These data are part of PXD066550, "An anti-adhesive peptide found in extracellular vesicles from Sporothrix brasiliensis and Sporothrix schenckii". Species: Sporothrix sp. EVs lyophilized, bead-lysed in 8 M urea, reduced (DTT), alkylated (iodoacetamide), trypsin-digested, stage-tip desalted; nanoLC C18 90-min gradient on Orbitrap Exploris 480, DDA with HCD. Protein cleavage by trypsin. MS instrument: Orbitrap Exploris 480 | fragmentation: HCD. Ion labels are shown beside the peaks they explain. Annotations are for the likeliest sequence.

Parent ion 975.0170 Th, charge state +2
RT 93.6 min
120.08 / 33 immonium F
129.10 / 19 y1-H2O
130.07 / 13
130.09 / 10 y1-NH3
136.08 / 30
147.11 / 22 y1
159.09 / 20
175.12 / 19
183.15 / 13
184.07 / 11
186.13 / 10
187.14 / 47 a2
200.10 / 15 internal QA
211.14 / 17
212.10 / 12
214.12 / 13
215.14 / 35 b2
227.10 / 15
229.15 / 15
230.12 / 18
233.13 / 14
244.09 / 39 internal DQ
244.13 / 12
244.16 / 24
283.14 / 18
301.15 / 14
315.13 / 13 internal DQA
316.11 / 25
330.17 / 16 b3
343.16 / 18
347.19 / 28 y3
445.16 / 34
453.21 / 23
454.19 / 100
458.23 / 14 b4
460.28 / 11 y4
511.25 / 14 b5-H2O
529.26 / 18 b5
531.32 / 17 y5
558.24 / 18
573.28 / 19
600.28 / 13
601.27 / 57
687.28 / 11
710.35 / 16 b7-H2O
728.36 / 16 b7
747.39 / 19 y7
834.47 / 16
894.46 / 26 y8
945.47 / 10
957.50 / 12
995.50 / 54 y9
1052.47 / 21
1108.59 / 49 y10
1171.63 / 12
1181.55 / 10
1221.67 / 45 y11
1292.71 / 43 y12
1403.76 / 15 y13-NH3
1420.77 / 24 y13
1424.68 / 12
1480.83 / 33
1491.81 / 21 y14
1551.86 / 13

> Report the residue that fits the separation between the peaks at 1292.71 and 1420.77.
The two peaks differ by 128.06; this matches glutamine (Q), residue mass 128.06.

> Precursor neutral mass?
The neutral mass is 1948.019 Da, from (m/z − 1.00728) × 2.

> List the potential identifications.
TLDQAQALLTFTDALAEK (almost certain, 99%)

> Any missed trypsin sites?
It has none.

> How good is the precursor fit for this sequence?
The deviation from the calculated m/z of 975.0149 is +2.1 ppm.

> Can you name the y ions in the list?
y1, y3, y4, y5, y7, y8, y9, y10, y11, y12, y13 and y14.

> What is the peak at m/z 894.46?
The identity of the m/z 894.46 peak is y8: the last 8 residues (FTDALAEK), charge 1+.